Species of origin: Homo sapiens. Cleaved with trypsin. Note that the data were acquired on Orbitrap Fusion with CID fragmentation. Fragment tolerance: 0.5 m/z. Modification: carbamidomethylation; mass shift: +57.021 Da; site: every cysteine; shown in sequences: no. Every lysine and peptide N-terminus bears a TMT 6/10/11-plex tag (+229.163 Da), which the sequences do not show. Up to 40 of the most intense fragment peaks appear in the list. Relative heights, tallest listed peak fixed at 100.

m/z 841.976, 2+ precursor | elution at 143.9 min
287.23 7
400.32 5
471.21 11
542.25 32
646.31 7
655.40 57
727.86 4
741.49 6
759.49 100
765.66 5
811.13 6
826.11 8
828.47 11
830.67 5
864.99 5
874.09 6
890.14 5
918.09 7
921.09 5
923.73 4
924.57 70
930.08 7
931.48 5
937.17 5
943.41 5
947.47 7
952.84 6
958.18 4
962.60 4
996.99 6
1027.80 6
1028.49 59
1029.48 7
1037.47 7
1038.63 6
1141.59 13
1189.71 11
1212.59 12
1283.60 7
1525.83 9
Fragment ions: 646.31 [y5], 759.49 [y6 +L], 931.48 [y8 +GD], 1028.49 [y9 +P], 1141.59 [y10 +L], 1212.59 [y11 +A], 1283.60 [y12 +A], 287.23 [b1 +G], 400.32 [b2 +L], 471.21 [b3 +A], 542.25 [b4 +A], 655.40 [b5 +L], 924.57 [b8 +PGD], 1037.47 [b9 +L], 741.49 [y6-18], 1029.48 [y9+i], 1038.63 [b9+i]
Sequence: GLAALPGDLPSWTR
Match probability: 99%
Alternatives: none close
Explained intensity: 75%; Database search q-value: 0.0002; Species: Homo sapiens; Order not fixed by the main ion series: G7-D8, P10-R14